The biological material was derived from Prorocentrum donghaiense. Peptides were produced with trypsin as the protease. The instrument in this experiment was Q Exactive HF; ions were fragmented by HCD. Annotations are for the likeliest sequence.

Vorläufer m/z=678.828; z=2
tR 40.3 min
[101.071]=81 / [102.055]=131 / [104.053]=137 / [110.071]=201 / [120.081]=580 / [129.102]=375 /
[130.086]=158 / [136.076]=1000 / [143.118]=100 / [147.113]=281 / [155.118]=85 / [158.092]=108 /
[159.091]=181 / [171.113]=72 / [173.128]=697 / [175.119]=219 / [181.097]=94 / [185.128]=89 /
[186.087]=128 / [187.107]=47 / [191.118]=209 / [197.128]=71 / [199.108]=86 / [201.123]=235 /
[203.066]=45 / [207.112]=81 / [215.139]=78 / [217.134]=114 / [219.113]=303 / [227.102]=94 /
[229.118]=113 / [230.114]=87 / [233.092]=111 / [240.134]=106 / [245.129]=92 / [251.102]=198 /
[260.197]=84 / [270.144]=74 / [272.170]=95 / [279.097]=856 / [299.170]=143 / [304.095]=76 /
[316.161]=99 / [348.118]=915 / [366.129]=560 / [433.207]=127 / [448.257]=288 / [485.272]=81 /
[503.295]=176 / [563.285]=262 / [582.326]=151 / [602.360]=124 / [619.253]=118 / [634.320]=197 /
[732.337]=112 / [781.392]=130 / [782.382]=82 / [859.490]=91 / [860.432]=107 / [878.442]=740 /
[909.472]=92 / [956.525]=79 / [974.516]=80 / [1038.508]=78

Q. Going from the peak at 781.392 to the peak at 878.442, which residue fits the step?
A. A difference of 97.050 is observed; it matches proline (P), residue mass 97.053.

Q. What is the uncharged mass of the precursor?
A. Neutral mass = 2 × (m/z − 1.00728) = 1355.641 Da.

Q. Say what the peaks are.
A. 147.113 -> y1 | 260.197 -> y2 | 448.257 -> y4 | 563.285 -> y5 | 634.320 -> y6 | 781.392 -> y7 | 878.442 -> y8 | 279.097 -> b2 | 366.129 -> b3 | 129.102 -> y1-H2O | 130.086 -> y1-NH3 | 348.118 -> b3-H2O | 251.102 -> a2 | 173.128 -> int SI-CO | 191.118 -> int FA-CO | 201.123 -> int SI | 203.066 -> int DS | 217.134 -> int PF-CO | 219.113 -> int FA | 245.129 -> int PF | 304.095 -> int N(+0.98)GM | 619.253 -> int PFAN(+0.98)GM | 104.053 -> imm(M) | 120.081 -> imm(F) | 136.076 -> imm(Y)

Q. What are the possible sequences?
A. YDSIPFAN(+0.98)GMIK
Certainty: secure, 99%

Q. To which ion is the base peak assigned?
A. The ion imm(Y) accounts for m/z 136.076: the immonium ion of tyrosine.